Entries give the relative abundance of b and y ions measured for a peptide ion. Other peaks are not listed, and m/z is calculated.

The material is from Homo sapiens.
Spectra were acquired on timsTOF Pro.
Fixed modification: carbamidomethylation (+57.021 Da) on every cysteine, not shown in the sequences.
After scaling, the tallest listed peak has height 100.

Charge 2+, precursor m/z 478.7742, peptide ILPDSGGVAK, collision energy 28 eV
[317.218,30] <y3>
[374.240,29] <y4>
[431.261,13] <y5>
[518.293,75] <y6>
[633.320,24] <y7>
[730.373,100] <y8>
[843.457,31] <y9>

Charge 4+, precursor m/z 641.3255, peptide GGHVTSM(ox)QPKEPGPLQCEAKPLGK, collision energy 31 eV
[252.109,59] <b3>
[351.178,42] <b4>
[414.271,100] <y4>
[451.742,49] <y8^2+>
[542.366,28] <y5>
[620.840,78] <y11^2+>
[633.301,27] <b12^2+>
[661.812,94] <b13^2+>
[686.293,68] <b7>
[697.877,73] <y13^2+>
[710.338,41] <b14^2+>
[742.446,28] <y7>
[766.880,37] <b15^2+>
[814.351,46] <b8>
[874.972,61] <y16^2+>
[902.476,43] <y8>
[1012.519,18] <y18^2+>
[1030.535,34] <y9>
[1106.559,42] <y20^2+>

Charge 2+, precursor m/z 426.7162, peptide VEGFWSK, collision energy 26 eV
[234.145,17] <y2>
[286.140,20] <b3>
[420.224,100] <y3>
[567.293,33] <y4>
[624.314,93] <y5>
[753.357,23] <y6>

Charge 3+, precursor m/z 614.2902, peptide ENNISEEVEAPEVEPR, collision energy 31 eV
[244.093,77] <b2>
[272.172,46] <y2>
[358.136,16] <b3>
[363.693,67] <y6^2+>
[399.211,40] <y7^2+>
[401.214,23] <y3>
[471.220,28] <b4>
[500.283,58] <y4>
[558.252,38] <b5>
[629.325,49] <y5>
[642.309,23] <y11^2+>
[687.294,66] <b6>
[726.378,100] <y6>
[797.415,39] <y7>
[816.337,41] <b7>
[915.405,21] <b8>
[926.458,33] <y8>
[1025.526,29] <y9>
[1044.448,15] <b9>
[1115.485,19] <b10>
[1283.611,19] <y11>

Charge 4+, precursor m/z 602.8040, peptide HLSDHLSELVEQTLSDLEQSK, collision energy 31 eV
[234.145,32] <y2>
[362.203,34] <y3>
[395.696,41] <b7^2+>
[453.209,9] <b4>
[460.217,83] <b8^2+>
[491.246,23] <y4>
[516.759,99] <b9^2+>
[566.293,100] <b10^2+>
[590.268,30] <b5>
[604.330,53] <y5>
[630.815,23] <b11^2+>
[639.315,8] <y11^2+>
[694.844,31] <b12^2+>
[703.352,18] <b6>
[719.357,51] <y6>
[745.368,27] <b13^2+>
[790.384,8] <b7>
[806.389,83] <y7>
[902.939,35] <b16^2+>
[919.427,14] <b8>
[919.473,3] <y8>
[959.481,25] <b17^2+>
[1020.521,25] <y9>
[1032.511,18] <b9>
[1131.579,7] <b10>
[1260.622,21] <b11>
[1489.728,8] <b13>

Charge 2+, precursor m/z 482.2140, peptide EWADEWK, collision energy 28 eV
[333.192,74] <y2>
[462.235,72] <y3>
[502.193,78] <b4>
[577.262,91] <y4>
[648.299,100] <y5>

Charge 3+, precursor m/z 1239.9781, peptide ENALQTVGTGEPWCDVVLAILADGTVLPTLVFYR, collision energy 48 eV
[315.130,89] <b3>
[485.251,92] <y3>
[756.389,100] <b7>
[895.504,91] <y7>
[1008.588,92] <y8>

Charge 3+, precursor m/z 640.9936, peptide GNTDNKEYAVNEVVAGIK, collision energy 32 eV
[317.218,100] <y3>
[388.255,56] <y4>
[461.699,57] <b8^2+>
[487.324,54] <y5>
[502.189,55] <b5>
[546.751,52] <b10^2+>
[586.392,57] <y6>
[630.284,56] <b6>
[710.396,39] <y13^2+>
[715.435,73] <y7>
[759.327,51] <b7>
[767.417,67] <y14^2+>
[824.931,69] <y15^2+>
[829.478,81] <y8>
[875.455,69] <y16^2+>
[922.390,33] <b8>
[928.546,37] <y9>
[993.427,7] <b9>
[999.583,28] <y10>
[1092.496,47] <b10>

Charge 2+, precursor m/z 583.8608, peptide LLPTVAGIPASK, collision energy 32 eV
[227.175,41] <b2>
[234.145,62] <y2>
[305.182,24] <y3>
[324.228,38] <b3>
[402.235,100] <y4>
[515.319,30] <y5>
[572.340,34] <y6>
[643.377,85] <y7>
[652.403,10] <b7>
[742.446,77] <y8>
[765.487,19] <b8>
[843.493,8] <y9>
[940.546,38] <y10>
[1053.630,12] <y11>

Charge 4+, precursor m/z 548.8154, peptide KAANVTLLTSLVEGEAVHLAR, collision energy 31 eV
[349.713,67] <b7^2+>
[484.288,26] <b5>
[540.793,100] <y10^2+>
[585.336,55] <b6>
[698.420,61] <b7>
[811.504,70] <b8>
[852.469,38] <y8>
[981.511,11] <y9>

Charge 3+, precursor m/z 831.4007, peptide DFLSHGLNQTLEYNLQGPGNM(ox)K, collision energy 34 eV
[263.103,15] <b2>
[294.148,52] <y2>
[374.176,48] <y7^2+>
[376.187,62] <b3>
[408.191,56] <y3>
[463.219,75] <b4>
[465.213,18] <y4>
[506.746,100] <b9^2+>
[557.270,38] <b10^2+>
[562.265,26] <y5>
[569.271,58] <y10^2+>
[619.287,70] <y6>
[678.333,53] <b12^2+>
[690.335,57] <y12^2+>
[747.345,56] <y7>
[759.865,36] <b13^2+>
[770.383,43] <b7>
[816.886,62] <b14^2+>
[860.429,18] <y8>
[861.909,53] <y15^2+>
[873.428,52] <b15^2+>
[884.426,13] <b8>
[965.968,81] <b17^2+>
[974.472,57] <y9>
[1012.485,27] <b9>
[1015.492,73] <y18^2+>
[1113.532,64] <b10>
[1115.550,38] <y20^2+>
[1137.536,26] <y10>
[1226.616,13] <b11>
[1266.578,33] <y11>
[1355.659,13] <b12>
[1379.662,25] <y12>
[1632.765,12] <b14>

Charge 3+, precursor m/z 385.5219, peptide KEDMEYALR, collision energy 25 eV
[258.145,65] <b2>
[288.203,71] <y2>
[317.131,33] <b5^2+>
[359.240,83] <y3>
[373.172,85] <b3>
[504.212,42] <b4>
[522.303,100] <y4>
[651.346,53] <y5>